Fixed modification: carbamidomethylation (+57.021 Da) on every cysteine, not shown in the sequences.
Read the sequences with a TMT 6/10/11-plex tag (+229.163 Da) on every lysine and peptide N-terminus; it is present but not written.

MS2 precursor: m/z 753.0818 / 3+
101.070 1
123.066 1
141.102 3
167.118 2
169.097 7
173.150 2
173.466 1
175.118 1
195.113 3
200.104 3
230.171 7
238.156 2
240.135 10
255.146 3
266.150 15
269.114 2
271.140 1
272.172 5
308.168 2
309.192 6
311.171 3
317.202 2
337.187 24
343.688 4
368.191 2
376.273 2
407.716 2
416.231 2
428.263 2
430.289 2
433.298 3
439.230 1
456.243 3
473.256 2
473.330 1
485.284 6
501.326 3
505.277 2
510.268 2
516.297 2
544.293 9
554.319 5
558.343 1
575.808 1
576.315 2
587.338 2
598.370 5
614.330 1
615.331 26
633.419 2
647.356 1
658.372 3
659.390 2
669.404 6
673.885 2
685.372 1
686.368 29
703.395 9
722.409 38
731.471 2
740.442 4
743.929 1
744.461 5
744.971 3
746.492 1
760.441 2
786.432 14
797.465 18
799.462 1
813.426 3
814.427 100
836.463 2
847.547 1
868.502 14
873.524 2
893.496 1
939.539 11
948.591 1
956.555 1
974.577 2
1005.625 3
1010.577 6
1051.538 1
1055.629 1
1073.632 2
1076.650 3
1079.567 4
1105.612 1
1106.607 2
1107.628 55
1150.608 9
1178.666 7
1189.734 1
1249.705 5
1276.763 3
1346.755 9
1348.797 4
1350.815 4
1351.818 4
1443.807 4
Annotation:
mz,ion
101.07,immonium Q
141.10,int(PA-CO)
167.12,int(PP-CO)
169.10,int(PA)
175.12,y1
195.11,int(PP)
200.10,int(AQ)
230.17,intact tag
240.14,int(PAA)
255.15,y2-NH3
266.15,int(PPA)
271.14,int(AAQ)
272.17,y2
311.17,int(AAPA)
337.19,int(PPAA)
368.19,int(AAQP)
416.23,b2
428.26,y4
439.23,int(PAAAGA)
473.26,b3
485.28,y5
505.28,int(PPAAPA)
516.30,a4
544.29,b4
554.32,y13++
587.34,a5
598.37,y6
615.33,b5
658.37,a6
669.40,y7
673.89,y16++
686.37,b6
722.41,y17++
740.44,y8
786.43,y18++
797.47,y9
814.43,b7
868.50,y10
939.54,y11
1010.58,y12
1079.57,b10
1107.63,y13
1150.61,b11
1178.67,y14
1249.71,y15
1346.76,y16
1443.81,y17
Ranking:
1) GEGAAAQPPAAPAAAGAALGGVPR	very strong
Molecular formula: C95[13C]4H162N29[15N]O30; Error: +2.6 ppm; Backbone bonds with an ion: 21 of 23; Neutral mass: 2256.224 Da

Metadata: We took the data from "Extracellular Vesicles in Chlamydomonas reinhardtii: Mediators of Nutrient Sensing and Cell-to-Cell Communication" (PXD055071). Sample source (organism): Chlamydomonas reinhardtii. For digestion, trypsin was used. Run on Orbitrap Fusion, fragmented with HCD.